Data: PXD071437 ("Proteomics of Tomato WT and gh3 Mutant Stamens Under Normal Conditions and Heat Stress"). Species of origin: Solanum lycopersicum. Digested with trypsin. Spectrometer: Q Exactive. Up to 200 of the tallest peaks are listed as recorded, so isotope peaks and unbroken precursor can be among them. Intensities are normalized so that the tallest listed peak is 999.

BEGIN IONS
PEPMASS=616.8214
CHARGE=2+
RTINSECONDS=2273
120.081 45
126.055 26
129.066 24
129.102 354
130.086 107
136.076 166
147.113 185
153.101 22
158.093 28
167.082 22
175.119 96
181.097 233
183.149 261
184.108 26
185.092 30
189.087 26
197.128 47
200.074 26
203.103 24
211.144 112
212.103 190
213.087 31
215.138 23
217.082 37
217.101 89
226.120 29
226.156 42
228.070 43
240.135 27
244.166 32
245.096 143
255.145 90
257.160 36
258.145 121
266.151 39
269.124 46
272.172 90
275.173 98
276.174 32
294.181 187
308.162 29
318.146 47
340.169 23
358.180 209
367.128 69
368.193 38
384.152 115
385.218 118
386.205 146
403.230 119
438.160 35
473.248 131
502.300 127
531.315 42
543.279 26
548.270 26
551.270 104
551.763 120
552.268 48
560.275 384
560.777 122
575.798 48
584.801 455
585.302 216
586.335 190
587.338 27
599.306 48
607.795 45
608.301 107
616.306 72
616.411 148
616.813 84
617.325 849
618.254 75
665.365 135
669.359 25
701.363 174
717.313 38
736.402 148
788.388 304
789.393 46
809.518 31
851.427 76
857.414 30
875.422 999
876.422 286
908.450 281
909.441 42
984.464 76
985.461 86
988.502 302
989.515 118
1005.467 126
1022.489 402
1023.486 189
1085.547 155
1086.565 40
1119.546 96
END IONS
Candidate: LPNGDAYVQQK
How sure: probable, 90%
Modified residues: none
Calculated monoisotopic mass: 1231.6197 Da
Precursor mass error: +6.9 ppm
Backbone bonds with an ion: 10 of 10
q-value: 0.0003
Taxon: Solanum lycopersicum
Marked peaks: y1-H2O at 129.102; y1-NH3 at 130.086; imm(Y) at 136.076; y1 at 147.113; a2 at 183.149; b2 at 211.144; y2-H2O at 257.160; y2-NH3 at 258.145; internal PNG at 269.124; y2 at 275.173; y2 M+1 at 276.174; b3-NH3 at 308.162; internal PNGD at 384.152; y3-H2O at 385.218; y3-NH3 at 386.205; y3 at 403.230; y4 at 502.300; y10-H2O(2+) at 551.270; y10-NH3(2+) at 551.763; y10-NH3(2+) M+1 at 552.268; y10(2+) at 560.275; y10(2+) M+1 at 560.777; precursor-NH3(2+) at 608.301; internal PNGDAY at 618.254; y5 at 665.365; y6 at 736.402; y7 at 851.427; y8 at 908.450; y9-NH3 at 1005.467; y9 at 1022.489; y9 M+1 at 1023.486; y10 at 1119.546